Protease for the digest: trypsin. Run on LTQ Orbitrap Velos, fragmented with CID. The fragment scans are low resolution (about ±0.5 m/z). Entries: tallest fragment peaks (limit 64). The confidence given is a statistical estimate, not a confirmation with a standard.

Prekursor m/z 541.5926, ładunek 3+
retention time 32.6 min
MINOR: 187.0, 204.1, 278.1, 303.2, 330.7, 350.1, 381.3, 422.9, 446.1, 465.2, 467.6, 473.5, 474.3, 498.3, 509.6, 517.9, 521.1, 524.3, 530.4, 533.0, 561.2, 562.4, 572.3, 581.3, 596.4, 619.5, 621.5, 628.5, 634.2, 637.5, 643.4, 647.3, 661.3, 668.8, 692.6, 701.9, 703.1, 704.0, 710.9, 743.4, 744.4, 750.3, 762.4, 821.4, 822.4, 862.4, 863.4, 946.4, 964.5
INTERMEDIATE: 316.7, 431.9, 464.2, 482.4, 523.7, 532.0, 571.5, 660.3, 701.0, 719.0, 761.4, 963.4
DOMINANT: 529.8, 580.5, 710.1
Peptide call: GEYNPVTTNNTEVGK, probability 0.99
Modifications: none
Monoisotopic mass: 1621.7584 Da
Precursor mass error: -1.5 ppm
Residues whose order the peaks leave open: G1-E2, T7-N9, N10-T11, G14-K15
Annotation: 204.1 (y2), 303.2 (y3), 330.7 (b6^2), 350.1 (b3), 381.3 (y7^2 or b7^2), 422.9 (b8-H2O^2 or y8-H2O^2), 431.9 (y8^2 or b8^2), 446.1 (b4-H2O), 464.2 (b4), 465.2 (b4+i), 482.4 (y9^2), 532.0 (y10^2), 561.2 (b5), 571.5 (y11-H2O^2), 580.5 (y11^2), 596.4 (b11^2), 628.5 (y12-H2O^2), 637.5 (y12^2), 647.3 (y6), 660.3 (b6), 661.3 (b6+i), 710.1 (b13^2), 719.0 (y13^2), 761.4 (y7 or b7), 862.4 (y8 or b8), 946.4 (y9-NH3), 963.4 (y9), 964.5 (y9+i)